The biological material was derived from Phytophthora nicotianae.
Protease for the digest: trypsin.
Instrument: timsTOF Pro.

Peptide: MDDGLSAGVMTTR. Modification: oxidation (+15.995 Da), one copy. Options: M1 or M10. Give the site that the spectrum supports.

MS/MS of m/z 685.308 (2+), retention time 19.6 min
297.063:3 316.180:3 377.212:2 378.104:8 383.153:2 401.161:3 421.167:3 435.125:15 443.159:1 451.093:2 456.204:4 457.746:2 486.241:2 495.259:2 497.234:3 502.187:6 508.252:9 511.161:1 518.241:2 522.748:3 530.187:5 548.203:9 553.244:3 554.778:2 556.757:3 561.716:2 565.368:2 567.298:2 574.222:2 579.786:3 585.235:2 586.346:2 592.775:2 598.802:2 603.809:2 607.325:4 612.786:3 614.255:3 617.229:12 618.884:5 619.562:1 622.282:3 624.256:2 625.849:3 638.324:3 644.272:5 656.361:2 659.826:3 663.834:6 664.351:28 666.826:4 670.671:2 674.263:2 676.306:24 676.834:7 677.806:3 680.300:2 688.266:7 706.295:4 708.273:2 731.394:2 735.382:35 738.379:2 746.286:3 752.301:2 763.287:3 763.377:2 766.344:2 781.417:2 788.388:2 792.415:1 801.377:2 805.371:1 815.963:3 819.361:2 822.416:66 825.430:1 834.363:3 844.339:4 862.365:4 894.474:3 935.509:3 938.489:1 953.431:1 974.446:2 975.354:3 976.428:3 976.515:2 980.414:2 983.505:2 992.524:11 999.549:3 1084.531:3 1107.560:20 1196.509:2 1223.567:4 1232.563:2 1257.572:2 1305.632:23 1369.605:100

A fit to y6 at 664.351, y7 at 735.382 and y8 at 822.416 is obtained with M1 and not with M10. The modification is on M1: M[Oxidation]DDGLSAGVMTTR.

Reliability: 0.99
Peak labels: p (1369.605); y8 (822.416); y7 (735.382); y6 (664.351); p-H2O++ (676.306); y11 (1107.560); b4 (435.125); b6-H2O (617.229); y10 (992.524); b5 (548.203); y4 (508.252); b3 (378.104); b7-H2O (688.266); b5-H2O (530.187); b9-H2O (844.339); y5 (607.325); b9 (862.365); y9 (935.509); b8 (763.287); y3 (377.212)